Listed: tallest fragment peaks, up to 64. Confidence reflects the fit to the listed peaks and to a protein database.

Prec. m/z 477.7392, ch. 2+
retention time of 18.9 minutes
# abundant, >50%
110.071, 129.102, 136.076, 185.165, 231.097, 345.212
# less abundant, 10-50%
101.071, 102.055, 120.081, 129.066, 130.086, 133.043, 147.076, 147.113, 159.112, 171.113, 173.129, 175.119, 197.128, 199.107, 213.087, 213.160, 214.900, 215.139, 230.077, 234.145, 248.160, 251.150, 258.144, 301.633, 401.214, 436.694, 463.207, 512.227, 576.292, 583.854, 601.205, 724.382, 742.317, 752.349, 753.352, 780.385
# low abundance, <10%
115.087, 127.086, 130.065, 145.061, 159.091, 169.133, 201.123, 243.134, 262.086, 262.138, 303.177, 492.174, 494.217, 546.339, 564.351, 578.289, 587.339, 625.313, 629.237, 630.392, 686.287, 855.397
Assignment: VILHTC(cam)PD
Est. probability: 99%
Modifications: carbamidomethylation on C6; Calculated mass: 953.4641 Da; Bonds covered: 6 of 7; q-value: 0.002; Measured neutral mass: 953.464 Da; Specificity: one end was not made by the enzyme
Fragment matches: 231.097 y(2) | 492.174 y(4) | 629.237 y(5) | 742.317 y(6) | 855.397 y(7) | 213.160 b(2) | 564.351 b(5) | 724.382 b(6) | 213.087 y(2)-H2O | 546.339 b(5)-H2O | 185.165 a(2) | 512.227 int LHTC(cam) | 110.071 imm. H | 133.043 imm. C(cam)

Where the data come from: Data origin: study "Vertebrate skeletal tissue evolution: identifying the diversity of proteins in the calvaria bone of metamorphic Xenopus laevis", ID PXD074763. The sample originates from Xenopus laevis. Stage NF60 calvaria cleaned with collagenase/trypsin and dried, chondroitinase-treated, then extracted sequentially with 4 M guanidine (E1) and 0.5 M EDTA (E2). SP3 cleanup and trypsin digestion, reversed-phase nanoLC on UltiMate 3000 with Q Exactive HF-X, HCD. The digestion used trypsin. Spectra were acquired by HCD fragmentation; the instrument was Q Exactive HF-X.